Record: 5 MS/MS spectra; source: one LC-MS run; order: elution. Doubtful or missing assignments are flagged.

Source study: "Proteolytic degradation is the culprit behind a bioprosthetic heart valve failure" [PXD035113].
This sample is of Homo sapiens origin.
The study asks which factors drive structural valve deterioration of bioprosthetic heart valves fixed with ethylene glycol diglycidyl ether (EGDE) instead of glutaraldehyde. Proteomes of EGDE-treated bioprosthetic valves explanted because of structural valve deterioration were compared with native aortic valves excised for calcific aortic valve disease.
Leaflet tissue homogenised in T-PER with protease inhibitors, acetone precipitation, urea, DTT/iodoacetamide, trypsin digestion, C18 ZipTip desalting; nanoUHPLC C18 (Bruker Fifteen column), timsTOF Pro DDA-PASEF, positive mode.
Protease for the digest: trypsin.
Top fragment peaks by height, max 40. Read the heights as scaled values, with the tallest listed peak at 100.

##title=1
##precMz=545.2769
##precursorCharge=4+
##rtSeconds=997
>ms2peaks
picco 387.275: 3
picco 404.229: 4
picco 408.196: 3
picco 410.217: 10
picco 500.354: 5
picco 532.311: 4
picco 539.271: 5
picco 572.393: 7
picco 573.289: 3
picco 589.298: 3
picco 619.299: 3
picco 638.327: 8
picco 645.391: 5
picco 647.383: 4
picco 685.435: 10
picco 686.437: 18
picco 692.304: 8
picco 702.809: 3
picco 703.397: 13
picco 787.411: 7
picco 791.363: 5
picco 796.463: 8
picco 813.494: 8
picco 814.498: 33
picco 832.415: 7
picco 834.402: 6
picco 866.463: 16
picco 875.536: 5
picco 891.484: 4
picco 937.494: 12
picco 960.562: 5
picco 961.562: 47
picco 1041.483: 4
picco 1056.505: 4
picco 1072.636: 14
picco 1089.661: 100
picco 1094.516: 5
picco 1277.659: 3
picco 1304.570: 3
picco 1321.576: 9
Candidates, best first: {"VPGHEDGVTISGLEPDHKYK": "60%"}
Precursor neutral mass: 2177.078 Da
Fragment matches: 692.304 is b7, 787.411 is y6, 791.363 is b8

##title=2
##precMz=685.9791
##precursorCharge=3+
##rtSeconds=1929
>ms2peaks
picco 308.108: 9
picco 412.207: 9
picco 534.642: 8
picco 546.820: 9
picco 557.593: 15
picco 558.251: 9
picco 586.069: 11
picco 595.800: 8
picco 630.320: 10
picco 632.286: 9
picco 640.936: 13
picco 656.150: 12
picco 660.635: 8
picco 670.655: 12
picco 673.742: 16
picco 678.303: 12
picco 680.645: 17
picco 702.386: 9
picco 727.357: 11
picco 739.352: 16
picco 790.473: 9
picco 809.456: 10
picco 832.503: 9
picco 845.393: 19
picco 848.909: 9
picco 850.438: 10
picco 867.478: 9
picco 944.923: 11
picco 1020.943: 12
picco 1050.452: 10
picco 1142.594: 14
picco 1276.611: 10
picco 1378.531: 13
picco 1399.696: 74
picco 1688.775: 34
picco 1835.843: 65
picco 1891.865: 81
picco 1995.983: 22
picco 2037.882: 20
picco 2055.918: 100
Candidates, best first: {"YGFC[+57.0215]EAADQFHVLDEVR": "90%"}
Bonds covered: 5 of 16
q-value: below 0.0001
From protein: Complement component C8 gamma chain (C8G, P07360)
Precursor neutral mass: 2054.915 Da
Fragment matches: 850.438 is y7-NH3, 867.478 is y7, 1142.594 is y9, 1399.696 is y12, 1688.775 is y14, 1835.843 is y15, 2055.918 is precursor

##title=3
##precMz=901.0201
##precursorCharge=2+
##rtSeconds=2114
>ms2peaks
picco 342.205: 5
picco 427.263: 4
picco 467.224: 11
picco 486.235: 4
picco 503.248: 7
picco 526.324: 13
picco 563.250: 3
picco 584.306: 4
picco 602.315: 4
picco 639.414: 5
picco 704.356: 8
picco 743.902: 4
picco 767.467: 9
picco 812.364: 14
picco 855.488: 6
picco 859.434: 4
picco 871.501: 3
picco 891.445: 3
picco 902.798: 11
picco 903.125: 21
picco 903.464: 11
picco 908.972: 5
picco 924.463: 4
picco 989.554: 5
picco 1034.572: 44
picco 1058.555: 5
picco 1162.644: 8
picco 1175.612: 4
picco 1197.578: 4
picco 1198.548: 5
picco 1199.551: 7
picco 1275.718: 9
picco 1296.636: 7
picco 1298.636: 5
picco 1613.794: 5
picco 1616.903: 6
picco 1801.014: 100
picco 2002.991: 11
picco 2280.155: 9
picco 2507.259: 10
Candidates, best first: {"ALIEVLQPLIAEHQAR": "90%"}
Bonds covered: 5 of 15
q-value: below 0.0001
From protein: Tryptophan--tRNA ligase, cytoplasmic (WARS1, P23381)
Precursor neutral mass: 1800.026 Da
Fragment matches: 342.205 is internal IEV, 427.263 is b4, 526.324 is b5, 639.414 is b6, 743.902 is y13-NH3++, 767.467 is b7, 1034.572 is y9, 1162.644 is y10, 1275.718 is y11, 1616.903 is y14

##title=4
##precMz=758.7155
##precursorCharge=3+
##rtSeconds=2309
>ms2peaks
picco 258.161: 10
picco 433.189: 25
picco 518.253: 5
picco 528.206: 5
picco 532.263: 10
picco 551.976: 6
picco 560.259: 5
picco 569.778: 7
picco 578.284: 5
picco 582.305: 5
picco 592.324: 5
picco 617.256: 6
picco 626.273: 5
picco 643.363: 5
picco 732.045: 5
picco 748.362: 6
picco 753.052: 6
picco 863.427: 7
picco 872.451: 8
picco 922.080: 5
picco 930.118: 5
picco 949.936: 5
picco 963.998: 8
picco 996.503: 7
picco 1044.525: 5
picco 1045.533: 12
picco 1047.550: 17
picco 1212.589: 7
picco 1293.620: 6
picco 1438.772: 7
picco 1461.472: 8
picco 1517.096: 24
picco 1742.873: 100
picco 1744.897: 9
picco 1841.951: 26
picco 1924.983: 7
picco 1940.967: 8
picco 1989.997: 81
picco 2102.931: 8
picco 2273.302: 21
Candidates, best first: {"WVM[+15.9949]VPMMSLHHLTIPYFR": "90%"}
Bonds covered: 5 of 17
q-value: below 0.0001
From protein: Alpha-1-antichymotrypsin (SERPINA3, P01011)
Precursor neutral mass: 2273.125 Da
Fragment matches: 258.161 is a2, 433.189 is b3, 532.263 is b4, 560.259 is internal PMMSL, 582.305 is y4, 592.324 is y9++, 753.052 is precursor-NH3+++, 863.427 is y14-NH3++, 1044.525 is y17++, 1742.873 is y14, 1841.951 is y15, 1924.983 is y16-CH4SO

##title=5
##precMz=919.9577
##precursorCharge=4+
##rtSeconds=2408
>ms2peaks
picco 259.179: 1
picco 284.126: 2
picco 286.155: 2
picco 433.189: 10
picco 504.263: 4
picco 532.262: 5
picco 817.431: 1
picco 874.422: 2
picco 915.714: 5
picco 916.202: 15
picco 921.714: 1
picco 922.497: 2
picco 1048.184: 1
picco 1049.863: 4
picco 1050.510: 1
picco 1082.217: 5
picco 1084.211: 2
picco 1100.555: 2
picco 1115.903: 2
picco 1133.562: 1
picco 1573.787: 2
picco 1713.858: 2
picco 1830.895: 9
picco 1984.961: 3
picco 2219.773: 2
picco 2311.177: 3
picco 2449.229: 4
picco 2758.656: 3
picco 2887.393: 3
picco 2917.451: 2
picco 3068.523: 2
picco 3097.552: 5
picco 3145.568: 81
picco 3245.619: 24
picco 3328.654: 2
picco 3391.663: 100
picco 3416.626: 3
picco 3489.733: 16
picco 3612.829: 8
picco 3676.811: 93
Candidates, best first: {"WVM[+15.9949]VPMMSLHHLTIPYFRDEELSC[+57.0215]TVVELK": "60%"}
Precursor neutral mass: 3675.802 Da
Fragment matches: 286.155 is b2, 433.189 is b3, 504.263 is a4, 532.262 is b4, 915.714 is precursor-NH3++++, 1050.510 is b17++, 1082.217 is y27+++, 1984.961 is y16, 2449.229 is y20, 2917.451 is y24, 3145.568 is y26, 3391.663 is y28, 3676.811 is precursor